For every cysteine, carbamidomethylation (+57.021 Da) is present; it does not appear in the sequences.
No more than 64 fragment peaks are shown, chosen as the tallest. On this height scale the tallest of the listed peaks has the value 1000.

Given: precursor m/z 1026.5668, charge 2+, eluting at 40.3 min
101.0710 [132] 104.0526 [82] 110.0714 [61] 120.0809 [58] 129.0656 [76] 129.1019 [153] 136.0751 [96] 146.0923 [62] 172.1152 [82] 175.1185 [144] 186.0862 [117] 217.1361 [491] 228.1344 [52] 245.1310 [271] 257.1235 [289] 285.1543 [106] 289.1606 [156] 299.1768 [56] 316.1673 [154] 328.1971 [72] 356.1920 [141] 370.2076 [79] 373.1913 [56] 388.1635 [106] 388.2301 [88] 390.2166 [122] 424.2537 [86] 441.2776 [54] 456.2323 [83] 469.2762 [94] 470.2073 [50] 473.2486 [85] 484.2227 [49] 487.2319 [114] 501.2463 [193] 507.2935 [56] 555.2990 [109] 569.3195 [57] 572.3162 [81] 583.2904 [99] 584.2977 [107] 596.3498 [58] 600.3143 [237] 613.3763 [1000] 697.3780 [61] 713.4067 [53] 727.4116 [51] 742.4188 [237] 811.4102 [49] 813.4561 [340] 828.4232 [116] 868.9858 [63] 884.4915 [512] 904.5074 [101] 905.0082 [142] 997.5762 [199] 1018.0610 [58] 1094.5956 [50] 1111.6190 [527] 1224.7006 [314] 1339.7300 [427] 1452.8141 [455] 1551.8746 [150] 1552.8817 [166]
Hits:
1. MIAGQVLDINLAAEPKVNR (prob. 0.99)
Modified residues: none; Chemical formula: C89H154N26O27S; Precursor mass error: -0.3 ppm; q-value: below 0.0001; Protein: Heterogeneous nuclear ribonucleoproteins C1/C2 (HNRNPC, P07910); Position in protein: 74-92; Species: Homo sapiens
Fragment annotation:
101.0710 [132][immonium Q] 104.0526 [82][immonium M] 110.0714 [61][n/a] 120.0809 [58][n/a] 129.0656 [76][int(AG)] 129.1019 [153][n/a] 136.0751 [96][n/a] 146.0923 [62][n/a] 172.1152 [82][n/a] 175.1185 [144][y1] 186.0862 [117][int(GQ)] 217.1361 [491][a2] 228.1344 [52][int(QV)] 245.1310 [271][b2] 257.1235 [289][int(AGQ)] 285.1543 [106][int(GQV)] 289.1606 [156][y2] 299.1768 [56][n/a] 316.1673 [154][b3] 328.1971 [72][n/a] 356.1920 [141][int(AGQV)] 370.2076 [79][int(IAGQ)] 373.1913 [56][b4] 388.1635 [106][n/a] 388.2301 [88][y3] 390.2166 [122][n/a] 424.2537 [86][n/a] 441.2776 [54][n/a] 456.2323 [83][n/a] 469.2762 [94][n/a] 470.2073 [50][n/a] 473.2486 [85][n/a] 484.2227 [49][b5-17] 487.2319 [114][n/a] 501.2463 [193][b5] 507.2935 [56][n/a] 555.2990 [109][n/a] 569.3195 [57][n/a] 572.3162 [81][n/a] 583.2904 [99][b6-17] 584.2977 [107][n/a] 596.3498 [58][y5-17] 600.3143 [237][b6] 613.3763 [1000][y5] 697.3780 [61][n/a] 713.4067 [53][b7] 727.4116 [51][n/a] 742.4188 [237][y6] 811.4102 [49][n/a] 813.4561 [340][y7] 828.4232 [116][b8] 868.9858 [63][y16(2+)] 884.4915 [512][y8] 904.5074 [101][y17(2+)] 905.0082 [142][y17(2+) iso1] 997.5762 [199][y9] 1018.0610 [58][parent-17(2+)] 1094.5956 [50][y10-17] 1111.6190 [527][y10] 1224.7006 [314][y11] 1339.7300 [427][y12] 1452.8141 [455][y13] 1551.8746 [150][y14] 1552.8817 [166][y14 iso1]

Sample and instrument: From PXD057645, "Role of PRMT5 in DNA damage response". Taxonomy: Homo sapiens. The study examines PRMT5, a symmetric arginine dimethyltransferase, and its interacting nuclear and mitochondrial proteins in human cells, and evaluates arginine methylation of these partners. The protein sample was treated with trypsin for digestion. Acquired on Orbitrap Exploris 240 with HCD.